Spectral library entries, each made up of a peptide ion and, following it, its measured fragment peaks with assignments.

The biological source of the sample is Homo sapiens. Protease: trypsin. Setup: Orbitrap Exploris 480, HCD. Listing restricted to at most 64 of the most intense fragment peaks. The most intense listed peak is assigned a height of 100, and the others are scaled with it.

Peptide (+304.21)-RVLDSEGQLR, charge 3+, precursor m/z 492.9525
- 112.087,8 "imm R-NH3"
- 115.086,6
- 116.070,6
- 158.092,14 "y1-NH3"
- 175.118,44 "y1"
- 230.170,19
- 231.161,7 "b1++"
- 232.176,5
- 233.180,6
- 271.176,8 "y2-NH3"
- 305.213,15 "intact tag"
- 318.209,13
- 319.709,6
- 321.208,28
- 323.224,7
- 358.758,6
- 388.287,6
- 394.750,28 "b4++"
- 420.240,29
- 444.288,12
- 451.319,19
- 473.282,24 "y4"
- 488.789,5
- 502.787,7 "b6++"
- 531.298,10 "b7++"
- 533.324,9
- 534.327,9
- 539.811,9
- 543.356,21 "b2-NH3"
- 564.403,16
- 565.406,25
- 581.330,12
- 595.327,18 "b8++"
- 602.324,9 "y5"
- 628.357,5
- 632.372,4
- 633.373,5
- 650.346,6
- 651.858,5
- 652.349,6
- 652.853,7
- 658.357,15
- 658.857,29
- 660.362,27
- 660.863,37
- 661.366,42
- 661.866,43
- 674.861,7
- 680.432,9
- 689.356,59 "y6"
- 754.473,5
- 755.476,12
- 771.465,4 "b4-NH3"
- 804.382,25 "y7"
- 806.481,5
- 811.498,6
- 822.502,4
- 823.502,41
- 824.502,68
- 827.513,57
- 828.516,79
- 829.519,100
- 917.466,16 "y8"
- 1016.535,18 "y9"
Probability correct: 99%